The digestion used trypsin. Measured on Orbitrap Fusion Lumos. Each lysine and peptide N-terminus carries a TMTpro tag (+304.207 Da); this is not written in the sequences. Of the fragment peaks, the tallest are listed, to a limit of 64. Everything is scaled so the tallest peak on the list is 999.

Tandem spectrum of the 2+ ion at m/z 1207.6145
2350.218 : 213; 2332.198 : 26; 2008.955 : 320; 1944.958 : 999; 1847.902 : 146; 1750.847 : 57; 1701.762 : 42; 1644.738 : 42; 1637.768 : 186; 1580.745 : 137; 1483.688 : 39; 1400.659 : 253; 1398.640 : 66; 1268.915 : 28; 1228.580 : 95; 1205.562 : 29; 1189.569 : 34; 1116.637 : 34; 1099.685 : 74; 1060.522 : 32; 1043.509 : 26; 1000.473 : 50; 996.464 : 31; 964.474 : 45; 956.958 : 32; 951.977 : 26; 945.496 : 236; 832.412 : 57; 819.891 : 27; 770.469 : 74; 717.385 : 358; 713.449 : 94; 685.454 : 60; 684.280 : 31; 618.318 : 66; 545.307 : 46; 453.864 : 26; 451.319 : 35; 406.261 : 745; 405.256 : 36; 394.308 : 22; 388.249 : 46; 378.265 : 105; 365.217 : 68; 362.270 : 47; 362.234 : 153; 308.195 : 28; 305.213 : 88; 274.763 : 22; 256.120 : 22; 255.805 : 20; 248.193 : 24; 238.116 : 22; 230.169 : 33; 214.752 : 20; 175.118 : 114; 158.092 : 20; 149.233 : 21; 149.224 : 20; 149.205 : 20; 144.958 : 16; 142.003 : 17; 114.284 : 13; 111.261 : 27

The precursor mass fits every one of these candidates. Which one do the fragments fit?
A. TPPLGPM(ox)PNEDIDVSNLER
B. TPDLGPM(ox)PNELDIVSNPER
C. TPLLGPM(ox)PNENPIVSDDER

A, TPPLGPM(ox)PNEDIDVSNLER.

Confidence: 0.99
Fragment annotation: 158.092 y1-NH3, 175.118 y1, 305.213 intact tag, 308.195 internal PPL, 365.217 internal PPLG, 378.265 a1, 406.261 b1, 618.318 y5, 684.280 internal PNEDID, 685.454 a4, 713.449 b4, 717.385 y6, 770.469 b5, 832.412 y7, 945.496 y8, 996.464 y18-NH3++, 1060.522 y9, 1189.569 y10, 1400.659 y12, 1483.688 y13-CH4SO, 1580.745 y14-CH4SO, 1637.768 y15-CH4SO, 1644.738 y14, 1701.762 y15, 1750.847 y16-CH4SO, 1847.902 y17-CH4SO, 1944.958 y18-CH4SO, 2008.955 y18